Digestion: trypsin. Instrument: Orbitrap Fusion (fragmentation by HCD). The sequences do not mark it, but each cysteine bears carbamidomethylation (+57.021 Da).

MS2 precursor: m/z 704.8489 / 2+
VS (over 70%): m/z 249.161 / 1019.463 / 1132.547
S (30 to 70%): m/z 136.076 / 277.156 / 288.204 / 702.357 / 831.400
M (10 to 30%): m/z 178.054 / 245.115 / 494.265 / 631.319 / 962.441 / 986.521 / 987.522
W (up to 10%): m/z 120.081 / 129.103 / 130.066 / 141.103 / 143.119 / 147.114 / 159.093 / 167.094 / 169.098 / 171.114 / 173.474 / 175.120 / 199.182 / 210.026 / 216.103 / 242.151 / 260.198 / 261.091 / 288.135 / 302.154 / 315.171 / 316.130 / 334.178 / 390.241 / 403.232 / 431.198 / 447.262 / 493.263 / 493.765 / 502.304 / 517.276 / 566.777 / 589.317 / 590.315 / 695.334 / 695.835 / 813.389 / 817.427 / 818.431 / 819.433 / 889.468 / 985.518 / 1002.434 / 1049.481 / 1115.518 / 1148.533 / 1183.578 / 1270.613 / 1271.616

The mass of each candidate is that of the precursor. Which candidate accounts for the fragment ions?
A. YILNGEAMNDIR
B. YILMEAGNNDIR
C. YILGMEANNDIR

Which one? C, YILGMEANNDIR. Series b and y, matched ions: 9 for A, 10 for B and 14 for C.

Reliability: very strong
Assignments: 1132.547: y10, 1019.463: y9, 249.161: a2, 277.156: b2, 831.400: y7, 136.076: Y immonium, 702.357: y6, 288.204: y2, 962.441: y8, 631.319: y5, 390.241: b3, 175.120: y1, 517.276: y4, 143.119: int. LG-CO, 813.389: y7-H2O, 447.262: b4, 1115.518: y10-NH3, 261.091: int. ME, 1002.434: y9-NH3, 566.777: y10^2+, 171.114: int. LG, 431.198: int. LGME, 403.232: y3, 302.154: int. LGM